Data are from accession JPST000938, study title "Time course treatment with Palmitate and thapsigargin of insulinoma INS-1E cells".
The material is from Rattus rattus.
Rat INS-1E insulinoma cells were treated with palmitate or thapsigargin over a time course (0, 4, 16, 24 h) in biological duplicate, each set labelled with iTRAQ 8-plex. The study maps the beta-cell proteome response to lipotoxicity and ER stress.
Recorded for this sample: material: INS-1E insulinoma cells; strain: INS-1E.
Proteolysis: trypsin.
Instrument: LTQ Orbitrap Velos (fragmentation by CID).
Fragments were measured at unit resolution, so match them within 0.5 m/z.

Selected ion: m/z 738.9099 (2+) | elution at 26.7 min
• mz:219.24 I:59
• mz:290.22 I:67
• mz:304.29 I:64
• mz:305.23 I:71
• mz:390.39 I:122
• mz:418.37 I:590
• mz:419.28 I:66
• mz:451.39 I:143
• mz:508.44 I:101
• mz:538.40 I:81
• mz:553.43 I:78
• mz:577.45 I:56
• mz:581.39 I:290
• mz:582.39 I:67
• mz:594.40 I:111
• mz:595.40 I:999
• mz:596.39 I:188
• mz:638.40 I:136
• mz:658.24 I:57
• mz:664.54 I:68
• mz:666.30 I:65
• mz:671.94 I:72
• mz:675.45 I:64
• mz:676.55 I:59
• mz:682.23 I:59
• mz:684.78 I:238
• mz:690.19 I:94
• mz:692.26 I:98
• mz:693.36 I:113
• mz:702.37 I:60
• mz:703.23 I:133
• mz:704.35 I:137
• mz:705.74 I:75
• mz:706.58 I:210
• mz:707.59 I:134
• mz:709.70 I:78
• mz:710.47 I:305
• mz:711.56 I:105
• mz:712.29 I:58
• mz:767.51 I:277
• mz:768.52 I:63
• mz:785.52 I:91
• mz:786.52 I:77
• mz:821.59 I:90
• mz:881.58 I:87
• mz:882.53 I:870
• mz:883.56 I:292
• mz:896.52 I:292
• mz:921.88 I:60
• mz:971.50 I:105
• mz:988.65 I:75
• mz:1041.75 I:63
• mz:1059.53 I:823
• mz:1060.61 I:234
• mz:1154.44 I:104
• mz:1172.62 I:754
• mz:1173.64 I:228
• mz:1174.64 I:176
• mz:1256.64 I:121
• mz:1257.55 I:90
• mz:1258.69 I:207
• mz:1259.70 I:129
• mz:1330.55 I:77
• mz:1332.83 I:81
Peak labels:
451.39 → y1 +K[+304.2054]
538.40 → y2 +S
595.40 → y3 +G
710.47 → y4 +N[+0.9840]
896.52 → y6 +GE
1059.53 → y7 +Y
418.37 → b1 +[+304.2054]-I
581.39 → b2 +Y
638.40 → b3 +G
767.51 → b4 +E
882.53 → b5 +N[+0.9840]
577.45 → y3-H2O
693.36 → y4-NH3
821.59 → y5-H2O
390.39 → a1
553.43 → a2
419.28 → b1 iso1
582.39 → b2 iso1
596.39 → y3 iso1
711.56 → y4 iso1
768.52 → b4 iso1
883.56 → b5 iso1
1060.61 → y7 iso1
What it could be:
  [+304.2054]-IYGEN[+0.9840]GSK[+304.2054] (prob. 0.99)
Modified residues: an iTRAQ 8-plex tag on the N-terminus, deamidation on N5 and an iTRAQ 8-plex tag on K8; Precursor mass error: -2.0 ppm; Explained intensity: 57%; Cleavages seen: 7 of 7; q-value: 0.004; Measured neutral mass: 1475.805 Da; Stretches of unproven order: none